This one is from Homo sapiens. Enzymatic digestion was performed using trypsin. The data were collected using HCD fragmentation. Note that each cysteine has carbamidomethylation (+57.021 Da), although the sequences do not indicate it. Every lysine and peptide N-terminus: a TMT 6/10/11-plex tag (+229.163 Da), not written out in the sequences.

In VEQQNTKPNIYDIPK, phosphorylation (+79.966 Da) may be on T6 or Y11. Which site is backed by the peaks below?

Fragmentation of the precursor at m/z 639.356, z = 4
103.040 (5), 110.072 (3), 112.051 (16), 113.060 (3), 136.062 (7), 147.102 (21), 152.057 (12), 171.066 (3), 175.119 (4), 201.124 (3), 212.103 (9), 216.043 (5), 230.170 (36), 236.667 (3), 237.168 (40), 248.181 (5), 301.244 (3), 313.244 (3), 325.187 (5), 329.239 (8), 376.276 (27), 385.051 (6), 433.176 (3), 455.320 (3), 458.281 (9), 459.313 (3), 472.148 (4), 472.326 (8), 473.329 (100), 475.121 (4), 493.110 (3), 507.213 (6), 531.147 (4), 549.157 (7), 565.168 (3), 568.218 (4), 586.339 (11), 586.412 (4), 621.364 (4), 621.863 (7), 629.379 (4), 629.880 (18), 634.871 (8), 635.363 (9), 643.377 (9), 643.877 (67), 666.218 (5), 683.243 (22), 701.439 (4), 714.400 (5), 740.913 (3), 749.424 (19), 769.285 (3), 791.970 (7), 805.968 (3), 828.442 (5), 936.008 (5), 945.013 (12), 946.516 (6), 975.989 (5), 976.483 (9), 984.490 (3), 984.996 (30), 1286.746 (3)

Fits Y11, not T6: b7^2+ at 643.877, b9^2+ at 749.424 and b10^2+ at 805.968. So it is Y11: VEQQNTKPNIY[+79.9663]DIPK.

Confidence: 99%
Ions assigned: 376.276 is y1, 473.329 is y2, 237.168 is y2^2+, 586.412 is y3, 701.439 is y4, 329.239 is b1, 458.281 is b2, 586.339 is b3, 714.400 is b4, 828.442 is b5, 1286.746 is b7, 643.877 is b7^2+, 749.424 is b9^2+, 805.968 is b10^2+, 984.996 is b12^2+, 455.320 is y2-18, 634.871 is b7-18^2+, 635.363 is b7-17^2+, 740.913 is b9-17^2+, 975.989 is b12-18^2+, 976.483 is b12-17^2+, 301.244 is a1, 212.103 is int(PN), 325.187 is int(PNI), 459.313 is int(TK), 472.148 is int(IY[+79.9663]D), 568.218 is int(PNIY[+79.9663]), 683.243 is int(PNIY[+79.9663]D), 216.043 is imm Y(ph), 230.170 is tag ion